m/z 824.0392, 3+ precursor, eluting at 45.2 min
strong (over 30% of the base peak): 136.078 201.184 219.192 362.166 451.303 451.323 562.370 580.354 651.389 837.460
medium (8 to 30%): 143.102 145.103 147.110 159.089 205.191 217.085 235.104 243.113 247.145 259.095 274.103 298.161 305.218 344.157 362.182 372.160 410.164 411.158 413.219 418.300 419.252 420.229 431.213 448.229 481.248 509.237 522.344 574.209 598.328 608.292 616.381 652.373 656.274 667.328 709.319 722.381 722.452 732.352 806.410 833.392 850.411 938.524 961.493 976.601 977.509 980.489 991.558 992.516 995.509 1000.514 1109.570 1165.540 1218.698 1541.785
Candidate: VFDFVNQESDFFGTDAAEK[+304.2054] (confidence 99%)
Molecular formula: C105[13C]7H160N25[15N]O37 | Calculated mass: 2469.1643 Da | Precursor mass error: -27.7 ppm | Explained intensity: 31% | Cleavages seen: 9 of 18 | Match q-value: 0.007 | Precursor neutral mass: 2469.096 Da
Peak labels:
451.323,y1
580.354,y2
651.389,y3
837.460,y5
938.524,y6
247.145,b2
362.166,b3
509.237,b4
850.411,b7
977.509,y7-H2O
344.157,b3-H2O
833.392,b7-NH3
274.103,int GTD

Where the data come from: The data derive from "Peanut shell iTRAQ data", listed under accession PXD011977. Sample species: Arachis hypogaea. Recorded for this sample: run type: fraction series; material: shell; extract: high-pH reversed-phase peptide fraction; itraq channels: mixed treatment conditions. Digestion protease: trypsin. Instrument for these spectra: TripleTOF 5600.